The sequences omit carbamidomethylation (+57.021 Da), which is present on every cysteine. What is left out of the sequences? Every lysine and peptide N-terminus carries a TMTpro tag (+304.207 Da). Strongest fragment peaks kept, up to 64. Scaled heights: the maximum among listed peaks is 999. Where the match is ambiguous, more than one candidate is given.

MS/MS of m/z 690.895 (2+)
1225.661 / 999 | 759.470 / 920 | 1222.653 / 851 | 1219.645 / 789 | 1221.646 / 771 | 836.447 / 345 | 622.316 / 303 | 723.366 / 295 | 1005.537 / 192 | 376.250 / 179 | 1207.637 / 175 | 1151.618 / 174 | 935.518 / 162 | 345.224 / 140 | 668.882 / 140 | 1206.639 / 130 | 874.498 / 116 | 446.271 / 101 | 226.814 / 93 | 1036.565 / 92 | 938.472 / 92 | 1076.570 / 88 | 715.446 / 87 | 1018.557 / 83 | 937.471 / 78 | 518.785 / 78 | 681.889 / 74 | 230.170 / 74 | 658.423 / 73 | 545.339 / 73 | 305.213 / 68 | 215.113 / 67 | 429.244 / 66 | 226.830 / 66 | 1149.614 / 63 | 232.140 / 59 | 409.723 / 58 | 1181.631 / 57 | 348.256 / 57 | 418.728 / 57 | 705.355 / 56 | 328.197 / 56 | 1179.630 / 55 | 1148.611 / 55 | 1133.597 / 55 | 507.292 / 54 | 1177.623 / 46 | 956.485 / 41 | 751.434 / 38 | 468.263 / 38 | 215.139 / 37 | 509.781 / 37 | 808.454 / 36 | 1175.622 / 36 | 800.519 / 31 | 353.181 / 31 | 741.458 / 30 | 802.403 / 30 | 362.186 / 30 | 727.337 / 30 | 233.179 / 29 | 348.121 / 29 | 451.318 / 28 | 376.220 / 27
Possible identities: {"AMDTLVTLGR": "99%"}
Formula: C53[13C]7H106N14[15N]2O18S | Calculated monoisotopic mass: 1379.7767 Da | Backbone bonds with an ion: 8 of 9 | Source protein: Isoleucine--tRNA ligase (ileS, Q6MKX0) | Position in protein: 814-823 | Observed mass: 1379.775 Da
Matched peaks: 215.113 is y2-17; 232.140 is y2; 305.213 is whole tag; 328.197 is y3-17; 345.224 is y3; 348.121 is internal MDT; 348.256 is a1; 376.250 is b1; 429.244 is y4-17; 446.271 is y4; 507.292 is b2; 545.339 is y5; 622.316 is b3; 658.423 is y6; 681.889 is parent-18^2; 705.355 is b4-18; 723.366 is b4; 741.458 is y7-18; 759.470 is y7; 808.454 is a5; 836.447 is b5; 874.498 is y8; 935.518 is b6; 1005.537 is y9; 1018.557 is b7-18; 1036.565 is b7

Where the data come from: organism=Bdellovibrio bacteriovorus HD100. Conditions of this sample: strain: HD100 and K-12 MG1655; material: cell pellet; genotype: wild type; medium: Ca/HEPES buffer. The enzyme used for digestion was trypsin. Spectrometer: Orbitrap Fusion Lumos.